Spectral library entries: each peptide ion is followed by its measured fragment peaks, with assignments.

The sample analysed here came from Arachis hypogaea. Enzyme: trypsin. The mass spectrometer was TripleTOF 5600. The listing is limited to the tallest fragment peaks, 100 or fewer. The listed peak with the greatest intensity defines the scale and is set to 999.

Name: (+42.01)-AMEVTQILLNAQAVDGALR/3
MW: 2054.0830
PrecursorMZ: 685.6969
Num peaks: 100
104.050 631
130.065 261
136.071 579
159.090 263
175.110 316
199.179 209
201.116 208
201.183 208
214.149 209
219.191 262
230.108 579
230.131 209
244.091 208
245.095 342 b2+
259.095 316
261.089 928
265.123 209
305.215 138
311.172 287
324.208 126
327.189 162
329.188 262
341.222 156 int. LLN
343.197 397 int. TQI
344.177 118
374.119 156
374.138 682 b3+
379.140 130
399.231 189 y4-NH3+
404.278 288
412.249 182
414.197 162 int. QAVD
416.253 759
416.272 999
420.223 311
451.308 182
451.331 162
456.269 213
461.314 163
473.205 374 b4+
474.246 113
508.340 144
514.270 208 y5-NH3+
521.292 136
522.352 104
531.276 184
531.299 504 y5+
533.326 188
542.275 130
556.245 130 b5-H2O+
564.394 129
574.256 208 b5+
580.378 110
596.261 112
608.386 105
613.328 104 y6-NH3+
630.351 385 y6+
630.383 208
631.367 78
635.354 136
658.316 110
677.400 237 y13++
689.297 111
695.410 136
701.364 130
701.404 629 y7+
701.438 130
703.388 104
705.325 84
730.322 105
766.444 242
786.380 110
792.510 85
797.430 130
812.438 129 y8-NH3+
815.400 260 b7+
829.445 172 y8+
829.468 497
900.499 289 y9+
905.627 78
910.466 105 b8-H2O+
917.559 84
997.545 130
1014.507 130
1014.549 343 y10+
1015.571 260
1025.518 103
1067.439 84
1105.595 131
1110.597 188 y11-NH3+
1127.648 340
1129.617 84
1154.641 84
1155.505 103
1165.801 162
1240.725 599 y12+
1245.703 144
1251.731 84
1337.792 85
1354.804 79
Match confidence: 0.99

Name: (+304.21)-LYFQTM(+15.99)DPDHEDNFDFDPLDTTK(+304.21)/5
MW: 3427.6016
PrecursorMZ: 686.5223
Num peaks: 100
103.053 89
110.070 109 immonium H
136.074 377 immonium Y
139.085 34
141.093 81
143.100 115
145.100 129
147.107 118
153.108 36
157.096 37
159.091 51
165.102 40
183.148 237 int. PL-CO
185.092 76 int. DP-CO
196.058 43
201.182 302
203.181 96
205.188 54
211.145 101 int. PL
213.085 50 int. DP
219.192 222
221.196 84
223.200 42
235.107 149
249.095 44
259.094 88
259.107 34
263.104 189
276.134 57 int. FQ
283.143 65
304.223 87
305.209 242 intact tag
326.171 318 int. DPL
342.113 34
350.145 61 int. PDH
364.124 49
378.134 68
382.138 40
390.289 50
390.311 73
409.207 40
417.291 39
418.296 999 b1+
420.238 66
441.205 49
451.192 33
451.319 688 y1+
491.272 64
517.275 42
552.368 605 y2+
553.347 97
580.348 37
581.356 621 b2+
581.378 269
582.341 54
594.212 80 int. PDHED
594.239 44
604.346 49
604.365 46
604.383 38
631.306 55
653.406 242 y3+
653.431 69
653.445 43
700.417 55
700.442 68 a3+
708.251 77 int. PDHEDN
708.275 53
719.335 58
728.423 173 b3+
728.450 137
732.419 35
750.427 116 y4-H2O+
750.461 41
758.277 45
768.443 267 y4+
768.463 115
855.335 37
856.480 89 b4+
881.550 46
953.365 45
954.938 35 b13-H2O++
960.570 43 y6-H2O+
964.433 51
970.336 50
970.362 145
970.386 58
978.572 38 y6+
978.587 70
1155.598 42 b7-CH4SO+
1219.594 44 b7+
1219.627 35
1232.425 47
1232.454 54
1232.491 63
1347.494 36
2073.884 37 b14+
2170.971 41 b15-H2O+
2188.907 39 b15+
2188.990 103
Match confidence: 0.99

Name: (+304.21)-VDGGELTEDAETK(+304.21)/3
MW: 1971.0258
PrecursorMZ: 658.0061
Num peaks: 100
102.051 190
136.073 259
141.092 222
143.098 258
145.095 276
145.105 190
147.104 310
160.084 240
161.110 172
162.092 206
163.114 207
175.117 274
201.179 999
203.099 222
203.182 240
205.189 189
219.190 465
221.193 223
223.199 223
231.100 257
233.133 189
303.205 106
304.230 171
305.210 432 intact tag
323.223 259
346.122 119 int. TED
399.193 156
404.273 572
404.291 327
406.260 124
418.294 128
419.254 190
427.216 89
434.246 138 y5++
440.215 102
440.269 95
442.236 120
451.314 829 y1+
451.350 103
461.304 108
505.284 106
508.339 116
519.285 138
519.310 828 b2+
530.279 85
550.344 89
551.359 106
552.363 453 y2+
552.387 327
562.326 85
566.323 120
576.310 153
576.350 136
604.370 106
608.375 103
623.361 171
633.336 207
633.360 539 b4+
641.323 135
663.396 222 y3-H2O+
681.406 383 y3+
681.435 137
734.409 327
735.393 171
740.344 108
744.422 85
752.420 170
753.445 138
760.458 85
761.376 124
761.410 119
762.367 120
762.388 778 b5+
762.415 655
763.375 207
764.397 112
810.498 89
835.413 102
847.497 86
849.460 102 y5-H2O+
854.370 111
865.528 91
867.466 222 y5+
867.498 85
875.460 190
875.485 482 b6+
875.509 172
881.539 103
883.526 86
905.419 351
932.513 106
958.505 162 b7-H2O+
958.541 239
959.525 121
976.501 102
976.514 231 b7+
996.497 86 y6+
1010.554 168
1011.597 102
1315.651 163
Match confidence: 0.99

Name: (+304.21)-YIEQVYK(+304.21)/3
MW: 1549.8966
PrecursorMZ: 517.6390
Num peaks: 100
102.052 68
110.068 48
129.063 60
129.100 35
136.073 407
139.085 117
141.091 80
143.098 59
145.098 39
145.107 35
147.107 67
149.114 77
157.095 34
159.101 49
163.111 29
183.112 48
200.139 33
201.180 203
203.182 146
205.188 180
211.106 39
213.112 29
215.117 46
215.135 31
219.184 51
219.194 68
221.190 53
223.197 117
240.097 70 int. EQ-H2O
243.133 36 int. IE
258.107 43 int. EQ
294.145 31
304.216 37
304.232 27
305.205 208
305.207 34
322.183 12
323.219 18
333.170 14
355.705 19
364.196 19
371.201 14
376.249 15
392.183 28
394.189 15
396.190 24
404.278 15
412.257 14
419.248 38
436.247 12
439.275 13
440.268 153
440.292 74
450.320 19
451.299 87
451.318 394 y1+
461.316 15
467.274 49
468.273 999 b1+
469.256 48
508.346 14
520.334 10
532.322 18
534.269 15
552.343 10
553.367 80 a2+
579.344 11
580.359 21
580.386 10
581.318 14
581.350 298 b2+
581.376 90
596.345 15
614.370 16
614.384 433 y2+
615.412 13
623.357 19
682.408 64 a3+
709.392 12
710.409 299 b3+
711.396 58
713.434 19
713.467 34
727.411 25
727.446 53
810.438 10
810.467 52 a4+
820.458 15 b4-H2O+
824.473 20 y4-NH3+
835.599 14
837.437 13
838.426 48
838.462 242 b4+
838.494 76
841.508 10 y4+
909.566 11
933.589 13
935.500 12
937.520 18 b5+
938.542 20
Match confidence: 0.99